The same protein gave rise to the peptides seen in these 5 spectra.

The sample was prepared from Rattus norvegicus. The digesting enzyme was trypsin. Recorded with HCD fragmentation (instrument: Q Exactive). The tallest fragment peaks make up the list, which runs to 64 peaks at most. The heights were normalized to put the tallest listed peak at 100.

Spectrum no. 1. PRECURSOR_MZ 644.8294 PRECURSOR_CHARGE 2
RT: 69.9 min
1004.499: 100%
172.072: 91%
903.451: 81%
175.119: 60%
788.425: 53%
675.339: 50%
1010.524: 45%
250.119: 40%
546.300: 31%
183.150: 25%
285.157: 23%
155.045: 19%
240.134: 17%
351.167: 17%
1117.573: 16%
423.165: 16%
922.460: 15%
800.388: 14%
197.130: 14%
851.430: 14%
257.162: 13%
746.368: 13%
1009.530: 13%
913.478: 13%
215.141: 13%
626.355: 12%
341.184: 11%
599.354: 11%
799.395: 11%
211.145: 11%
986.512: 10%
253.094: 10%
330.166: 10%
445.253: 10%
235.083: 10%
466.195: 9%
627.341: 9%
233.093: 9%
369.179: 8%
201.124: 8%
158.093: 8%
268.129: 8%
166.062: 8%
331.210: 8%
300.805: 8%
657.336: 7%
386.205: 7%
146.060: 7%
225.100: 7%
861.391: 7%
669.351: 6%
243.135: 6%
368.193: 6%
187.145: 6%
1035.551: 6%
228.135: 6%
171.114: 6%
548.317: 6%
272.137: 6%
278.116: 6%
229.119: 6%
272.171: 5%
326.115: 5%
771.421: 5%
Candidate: GNLTDLETNGVR, secure, 99%
Ions assigned:
y9 1004.499
b2 172.072
y8 903.451
y1 175.119
y7 788.425
y6 675.339
y5 546.300
b3 285.157
b2-17 155.045
y10 1117.573
internal LT-18 197.130
a3 257.162
internal LT 215.141
internal LTD 330.166
y4 445.253
b4-17 369.179
internal DL-28 201.124
y1-17 158.093
b3-17 268.129
y3 331.210
y6-18 657.336
b4 386.205
internal LE 243.135
b4-18 368.193
internal LT-28 187.145
internal NL 228.135
internal DL 229.119

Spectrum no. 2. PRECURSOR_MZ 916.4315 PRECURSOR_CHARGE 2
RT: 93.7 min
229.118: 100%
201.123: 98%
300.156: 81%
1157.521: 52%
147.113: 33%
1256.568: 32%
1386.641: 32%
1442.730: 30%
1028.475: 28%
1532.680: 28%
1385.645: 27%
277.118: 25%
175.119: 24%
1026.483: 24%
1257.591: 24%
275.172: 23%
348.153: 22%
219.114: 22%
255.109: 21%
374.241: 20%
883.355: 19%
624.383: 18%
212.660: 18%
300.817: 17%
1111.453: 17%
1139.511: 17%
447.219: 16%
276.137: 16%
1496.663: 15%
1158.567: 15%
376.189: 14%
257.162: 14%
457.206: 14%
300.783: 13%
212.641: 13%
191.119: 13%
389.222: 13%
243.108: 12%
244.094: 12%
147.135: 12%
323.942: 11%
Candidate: DIAFEVEDC[Carbamidomethyl]EHIVQK, secure, 99%
Ions assigned:
b2 229.118
a2 201.123
b3 300.156
y9 1157.521
y1 147.113
y11 13C 1386.641
y8 1028.475
y12 1532.680
y11 1385.645
internal FE 277.118
y2 275.172
internal AFE 348.153
internal AF 219.114
y3 374.241
y5 624.383
y9-18 1139.511
b4 447.219
internal FEV 376.189
y2-18 257.162
internal AF-28 191.119

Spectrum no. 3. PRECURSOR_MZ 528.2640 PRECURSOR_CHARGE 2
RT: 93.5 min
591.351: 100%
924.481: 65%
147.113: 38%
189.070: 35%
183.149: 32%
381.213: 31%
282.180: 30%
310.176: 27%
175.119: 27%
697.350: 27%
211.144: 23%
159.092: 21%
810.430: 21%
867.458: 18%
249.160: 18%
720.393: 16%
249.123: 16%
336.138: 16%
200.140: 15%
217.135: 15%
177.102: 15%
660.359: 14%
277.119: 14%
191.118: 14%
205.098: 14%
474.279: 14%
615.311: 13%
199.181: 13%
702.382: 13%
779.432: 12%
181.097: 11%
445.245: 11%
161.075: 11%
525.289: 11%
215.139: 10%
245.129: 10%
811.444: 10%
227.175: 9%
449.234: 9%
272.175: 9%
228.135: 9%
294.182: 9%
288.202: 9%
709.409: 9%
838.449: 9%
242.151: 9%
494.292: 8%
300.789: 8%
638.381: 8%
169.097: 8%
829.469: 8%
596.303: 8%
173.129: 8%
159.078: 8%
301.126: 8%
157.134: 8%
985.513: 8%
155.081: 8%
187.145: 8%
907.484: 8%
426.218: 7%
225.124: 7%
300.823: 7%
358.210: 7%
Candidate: MGFEPLAYK, secure, 99%
Ions assigned:
y5 591.351
y8 924.481
y1 147.113
b2 189.070
y3 381.213
internal PLA 282.180
y2 310.176
y7 867.458
y6 720.393
b3 336.138
y6-18 702.382
internal PLAY 445.245
a2 161.075

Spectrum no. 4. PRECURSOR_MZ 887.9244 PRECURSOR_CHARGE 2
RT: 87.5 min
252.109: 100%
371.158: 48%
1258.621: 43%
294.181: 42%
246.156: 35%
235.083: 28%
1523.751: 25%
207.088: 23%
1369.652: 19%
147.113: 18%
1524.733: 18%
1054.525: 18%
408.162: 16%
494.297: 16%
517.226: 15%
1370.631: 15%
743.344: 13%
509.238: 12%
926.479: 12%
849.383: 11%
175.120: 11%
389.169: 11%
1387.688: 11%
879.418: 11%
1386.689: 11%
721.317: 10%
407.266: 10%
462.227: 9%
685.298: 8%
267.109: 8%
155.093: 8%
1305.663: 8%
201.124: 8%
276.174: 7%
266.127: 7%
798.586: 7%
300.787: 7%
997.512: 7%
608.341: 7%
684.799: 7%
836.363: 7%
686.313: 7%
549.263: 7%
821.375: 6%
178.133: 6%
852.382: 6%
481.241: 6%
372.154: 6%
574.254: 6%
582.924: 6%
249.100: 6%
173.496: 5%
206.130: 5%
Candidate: HNHQGFGAGNFNSLFK, secure, 99%
Ions assigned:
b2 252.109
b3-18 371.158
y12 1258.621
y2 294.181
b2-17 235.083
y14 1523.751
y13-17 1369.652
y1 147.113
y10 1054.525
y4 494.297
b4 517.226
y8 926.479
b8 849.383
b3 389.169
y13 13C 1387.688
precursor-17(2+) 879.418
y13 1386.689
b6 721.317
y3 407.266
b13(2+) 13C 685.298
internal SL 201.124
internal HQ 266.127
y9 997.512
y5 608.341
b13(2+) 684.799
b5 574.254

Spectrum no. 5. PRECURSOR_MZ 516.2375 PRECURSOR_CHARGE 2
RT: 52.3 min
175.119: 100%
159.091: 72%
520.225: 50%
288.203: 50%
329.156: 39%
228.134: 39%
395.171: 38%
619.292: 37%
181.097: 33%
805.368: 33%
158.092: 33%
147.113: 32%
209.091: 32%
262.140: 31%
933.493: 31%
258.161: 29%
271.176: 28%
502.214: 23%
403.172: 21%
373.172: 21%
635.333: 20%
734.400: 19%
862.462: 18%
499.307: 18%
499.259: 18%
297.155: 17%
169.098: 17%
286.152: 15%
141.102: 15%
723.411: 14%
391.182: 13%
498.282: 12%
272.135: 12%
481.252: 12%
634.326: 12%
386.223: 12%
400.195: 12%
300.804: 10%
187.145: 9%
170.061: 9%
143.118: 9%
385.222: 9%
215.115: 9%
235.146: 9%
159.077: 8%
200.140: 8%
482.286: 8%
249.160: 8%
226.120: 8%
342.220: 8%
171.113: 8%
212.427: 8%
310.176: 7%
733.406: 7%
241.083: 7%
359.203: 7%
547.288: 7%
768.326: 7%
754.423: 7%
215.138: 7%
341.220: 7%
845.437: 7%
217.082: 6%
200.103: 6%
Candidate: EPWVEEDK, secure, 99%
Ions assigned:
immonium W 159.091
y4 520.225
b3-18 395.171
y5 619.292
y6 805.368
y1 147.113
b2-18 209.091
y2 262.140
y4-18 502.214
y3-18 373.172
y3 391.182

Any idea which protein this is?
4-hydroxyphenylpyruvate dioxygenase (Hpd, P32755).

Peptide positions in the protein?
MGFEPLAYK (40-48), DIAFEVEDCEHIVQK (95-109), EPWVEEDK (120-127), HNHQGFGAGNFNSLFK (354-369), GNLTDLETNGVR (379-390).

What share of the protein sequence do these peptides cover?
Of 393 residues, they cover 60 (15%).